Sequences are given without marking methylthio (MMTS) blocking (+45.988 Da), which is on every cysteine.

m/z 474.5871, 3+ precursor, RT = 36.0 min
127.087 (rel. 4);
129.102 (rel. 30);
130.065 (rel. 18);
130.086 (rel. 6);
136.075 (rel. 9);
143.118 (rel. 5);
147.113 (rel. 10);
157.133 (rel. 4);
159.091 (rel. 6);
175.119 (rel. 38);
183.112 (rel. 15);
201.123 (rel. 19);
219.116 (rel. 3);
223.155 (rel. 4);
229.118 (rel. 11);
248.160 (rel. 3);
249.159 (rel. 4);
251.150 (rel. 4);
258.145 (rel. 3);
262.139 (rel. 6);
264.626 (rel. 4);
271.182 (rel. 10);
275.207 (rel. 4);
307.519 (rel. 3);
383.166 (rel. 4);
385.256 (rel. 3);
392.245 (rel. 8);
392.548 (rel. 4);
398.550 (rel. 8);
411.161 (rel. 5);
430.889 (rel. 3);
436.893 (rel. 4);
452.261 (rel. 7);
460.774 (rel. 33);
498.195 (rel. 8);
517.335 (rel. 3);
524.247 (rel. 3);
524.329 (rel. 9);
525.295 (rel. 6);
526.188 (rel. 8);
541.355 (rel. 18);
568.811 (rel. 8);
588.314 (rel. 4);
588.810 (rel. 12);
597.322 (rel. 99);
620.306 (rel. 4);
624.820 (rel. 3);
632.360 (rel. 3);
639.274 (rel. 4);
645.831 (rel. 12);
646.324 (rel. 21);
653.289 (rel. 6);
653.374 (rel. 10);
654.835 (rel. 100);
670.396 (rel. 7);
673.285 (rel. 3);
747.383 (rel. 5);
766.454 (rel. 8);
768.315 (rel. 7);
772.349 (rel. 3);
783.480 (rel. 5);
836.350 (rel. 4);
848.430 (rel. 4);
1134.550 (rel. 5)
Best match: LDGSEHIEPIRR
Probability correct: 99%
Chemical formula: C60H100N20O20; Theoretical neutral mass: 1420.7423 Da; Source protein: non-specific serine/threonine protein kinase (AXG93_2587s1380, A0A176WSA1); Protein positions: 692-703; Precursor neutral mass: 1420.739 Da; Cleavage: one end was not made by the enzyme; Order taken from the database: P9-R11
Assignments: {"654.835": "y(11)++", "597.322": "y(10)++", "175.119": "y(1)", "460.774": "y(7)++", "646.324": "y(11)-NH3++", "201.123": "a(2)", "541.355": "y(4)", "588.810": "y(10)-NH3++", "645.831": "y(11)-H2O++", "229.118": "b(2)", "271.182": "y(4)++", "653.374": "y(5)-NH3", "524.329": "y(4)-NH3", "568.811": "y(9)++", "398.550": "y(10)+++", "392.245": "y(6)++", "766.454": "y(6)-NH3", "452.261": "y(7)-NH3++", "670.396": "y(5)", "525.295": "y(8)++", "411.161": "int(GSEH)", "783.480": "y(6)", "436.893": "y(11)+++", "639.274": "b(6)", "588.314": "y(10)-H2O++", "251.150": "int(HI)", "223.155": "int(HI-CO)", "258.145": "a(3)"}

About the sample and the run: This one is from Marchantia polymorpha. Proteins were proteolysed with trypsin. MS instrument: Orbitrap Exploris 480 | fragmentation: HCD.